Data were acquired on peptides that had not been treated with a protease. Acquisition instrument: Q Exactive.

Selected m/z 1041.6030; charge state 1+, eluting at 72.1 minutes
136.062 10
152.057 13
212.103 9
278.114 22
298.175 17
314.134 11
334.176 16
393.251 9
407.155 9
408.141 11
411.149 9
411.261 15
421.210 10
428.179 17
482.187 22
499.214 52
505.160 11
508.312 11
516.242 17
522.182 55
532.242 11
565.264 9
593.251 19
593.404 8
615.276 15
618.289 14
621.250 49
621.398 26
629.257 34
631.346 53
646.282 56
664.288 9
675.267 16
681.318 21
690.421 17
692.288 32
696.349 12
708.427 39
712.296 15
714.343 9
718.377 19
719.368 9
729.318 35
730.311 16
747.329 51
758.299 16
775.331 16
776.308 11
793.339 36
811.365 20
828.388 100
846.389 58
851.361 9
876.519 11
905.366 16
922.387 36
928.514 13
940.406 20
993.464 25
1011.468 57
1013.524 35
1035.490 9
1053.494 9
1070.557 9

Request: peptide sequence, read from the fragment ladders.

With a charge of 1+, the precursor at m/z 1041.6030 amounts to 1040.596 Da as a neutral molecule.

Series: y; read from: C-terminus; start: water plus a proton (19.018):
y? 334.176: +315.158 = a gap, left open
y? 421.210: +87.034 = S
y? 631.346: +210.136 = a gap, perhaps L/I + P
y? 718.377: +87.031 = S
y? 928.514: +210.137 = a gap, perhaps L/I + P
Last y ion to whole peptide (MH+): 113.09 = L/I

b ions read from the N-terminal end; the starting point is a proton (1.007):
b? 411.261: +410.254 = a gap, left open
b? 508.312: +97.051 = P
b? 621.398: +113.086 = L/I
b? 708.427: +87.029 = S
b? 876.519: +168.092 = a gap, perhaps A + P
What remains between the final b ion and the whole peptide (MH+, less water)? 147.07 = F

Result: L{210.137}SPLS{168.092}F, incomplete where a mass is shown. I and L are not distinguished.

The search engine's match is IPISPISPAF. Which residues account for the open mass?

210.137 = PI (calculated 210.137)
168.092 = PA (calculated 168.090)
The whole peptide comes to 1040.591 Da, against 1040.596 measured.

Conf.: 0.99
Explained peaks:
- 334.176: y3
- 411.261: b4
- 421.210: y4
- 508.312: b5
- 593.404: a6
- 621.398: b6
- 631.346: y6
- 690.421: b7-H2O
- 708.427: b7
- 718.377: y7
- 876.519: b9
- 928.514: y9